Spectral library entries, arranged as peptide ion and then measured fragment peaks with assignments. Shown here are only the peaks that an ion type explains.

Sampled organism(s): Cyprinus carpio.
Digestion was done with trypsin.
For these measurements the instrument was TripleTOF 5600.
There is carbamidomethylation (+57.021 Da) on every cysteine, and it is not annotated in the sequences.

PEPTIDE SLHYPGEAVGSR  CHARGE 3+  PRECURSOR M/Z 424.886
• 136.076	74 = Y immonium
• 251.152	74 = int(LH)
• 301.166	79 = y(3)-H2O
• 319.171	999 = y(3)
• 338.175	228 = y(7)²⁺
• 400.233	77 = y(4)-H2O
• 418.237	564 = y(4)
• 473.253	77 = a(4)
• 489.276	307 = y(5)
• 501.246	270 = b(4)
• 618.316	101 = y(6)
• 655.329	232 = b(6)
• 657.343	77 = y(7)-H2O
• 784.369	175 = b(7)
• 837.399	74 = b(8)-H2O
• 855.398	178 = b(8)
Match probability: 90%

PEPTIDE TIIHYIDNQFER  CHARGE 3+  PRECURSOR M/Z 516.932
• 110.072	75 = H immonium
• 120.082	999 = F immonium
• 175.121	245 = y(1)
• 187.144	199 = a(2)
• 562.266	97 = y(4)-NH3
• 579.285	100 = y(4)
• 676.306	100 = y(5)-NH3
• 693.335	163 = y(5)
• 723.400	120 = b(6)-H2O
• 808.349	50 = y(6)
• 856.443	73 = b(7)
• 921.434	146 = y(7)
• 1084.503	151 = y(8)
Match probability: 99%